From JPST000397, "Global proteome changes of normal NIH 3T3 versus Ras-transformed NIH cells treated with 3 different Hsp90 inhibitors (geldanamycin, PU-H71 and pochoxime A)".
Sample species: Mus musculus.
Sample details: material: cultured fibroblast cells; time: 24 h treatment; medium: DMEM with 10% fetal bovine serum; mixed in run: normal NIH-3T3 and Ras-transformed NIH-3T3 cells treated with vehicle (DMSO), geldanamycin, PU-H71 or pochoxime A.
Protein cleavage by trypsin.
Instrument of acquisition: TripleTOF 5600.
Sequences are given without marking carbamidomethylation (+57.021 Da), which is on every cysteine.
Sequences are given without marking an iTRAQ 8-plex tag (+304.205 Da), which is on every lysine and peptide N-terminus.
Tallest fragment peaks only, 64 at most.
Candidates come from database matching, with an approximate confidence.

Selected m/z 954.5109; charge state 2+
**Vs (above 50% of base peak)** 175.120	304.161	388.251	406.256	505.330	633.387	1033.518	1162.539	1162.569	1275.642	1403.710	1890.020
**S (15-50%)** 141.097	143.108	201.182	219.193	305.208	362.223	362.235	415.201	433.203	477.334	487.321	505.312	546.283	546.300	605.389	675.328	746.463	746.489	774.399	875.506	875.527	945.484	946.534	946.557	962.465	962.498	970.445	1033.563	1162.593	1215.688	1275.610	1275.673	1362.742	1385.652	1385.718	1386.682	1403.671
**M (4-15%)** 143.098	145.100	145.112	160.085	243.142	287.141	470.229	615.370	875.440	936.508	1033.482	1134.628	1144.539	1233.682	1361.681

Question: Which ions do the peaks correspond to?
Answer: y1 (175.120), y2 (304.161), y3 (433.203), y4 (546.283), y5 (675.328), y6 (774.399), y7 (875.440), y8 (962.465), y9 (1033.518), y10 (1162.569), y11 (1275.642), y12 (1403.710), b1 (406.256), b2 (505.330), b3 (633.387), b4 (746.463), b5 (875.506), b6 (946.557), b7 (1033.563), b8 (1134.628), b9 (1233.682), b10 (1362.742), y3-H2O (415.201), y10-H2O (1144.539), y12-H2O (1385.718), y12-NH3 (1386.682), b2-H2O (487.321), b3-H2O (615.370), b9-H2O (1215.688), a2 (477.334), a3 (605.389)

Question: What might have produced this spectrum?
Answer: TVQIEASTVEIEER [99%]

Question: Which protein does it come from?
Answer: Septin-2 (Septin2, P42208), residues 78 to 91.

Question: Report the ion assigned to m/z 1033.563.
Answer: The peak at m/z 1033.563 comes from b7, that is, the first 7 residues (TVQIEAS), charge 1+.